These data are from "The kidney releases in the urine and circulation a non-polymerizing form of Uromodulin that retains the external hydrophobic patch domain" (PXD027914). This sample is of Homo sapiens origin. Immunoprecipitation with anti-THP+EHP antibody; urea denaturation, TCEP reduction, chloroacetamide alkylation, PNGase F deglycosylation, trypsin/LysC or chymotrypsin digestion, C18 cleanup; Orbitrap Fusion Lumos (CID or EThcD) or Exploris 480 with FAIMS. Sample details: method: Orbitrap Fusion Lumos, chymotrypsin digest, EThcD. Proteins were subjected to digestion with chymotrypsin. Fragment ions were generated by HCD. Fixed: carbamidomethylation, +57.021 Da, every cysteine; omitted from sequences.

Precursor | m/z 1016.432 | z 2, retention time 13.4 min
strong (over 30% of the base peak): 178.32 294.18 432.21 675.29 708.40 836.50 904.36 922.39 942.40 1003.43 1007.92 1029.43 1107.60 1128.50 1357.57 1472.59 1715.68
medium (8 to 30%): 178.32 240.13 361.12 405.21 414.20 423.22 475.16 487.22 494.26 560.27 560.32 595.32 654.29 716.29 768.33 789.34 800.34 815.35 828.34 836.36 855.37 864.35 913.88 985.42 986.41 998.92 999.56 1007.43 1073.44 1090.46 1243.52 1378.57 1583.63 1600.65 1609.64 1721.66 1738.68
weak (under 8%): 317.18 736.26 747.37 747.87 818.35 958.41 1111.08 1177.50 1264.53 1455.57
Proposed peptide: STKDQDNDVSSSNCAEKF (0.99)
Modified residues: only the fixed ones
Elemental formula: C80H126N24O36S
Calculated mass: 2030.8487 Da
Bonds covered: 15 of 17
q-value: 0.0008
Residues the ladder does not order: S1-T2, K17-F18
Interpreted peaks: {"294.18": "y_2", "317.18": "b_3", "361.12": "internal-CAE", "405.21": "y_3-H2O", "414.20": "b_4-H2O", "423.22": "y_3", "432.21": "b_4", "475.16": "internal-NCAE", "487.22": "internal-KDQD", "494.26": "y_4", "560.27": "b_5", "654.29": "y_5", "675.29": "b_6", "768.33": "y_6", "789.34": "b_7", "855.37": "y_7", "904.36": "b_8", "913.88": "y_16-NH3++", "922.39": "y_16++", "942.40": "y_8", "985.42": "b_9-H2O", "986.41": "b_9-NH3", "1003.43": "b_9", "1007.43": "prec-H2O++", "1007.92": "prec-NH3++", "1029.43": "y_9", "1073.44": "b_10-NH3", "1090.46": "b_10", "1128.50": "y_10", "1177.50": "b_11", "1243.52": "y_11", "1264.53": "b_12", "1357.57": "y_12", "1378.57": "b_13", "1455.57": "y_13-NH3", "1472.59": "y_13", "1583.63": "y_14-NH3", "1600.65": "y_14", "1609.64": "b_15", "1715.68": "y_15", "1721.66": "b_16-NH3", "1738.68": "b_16"}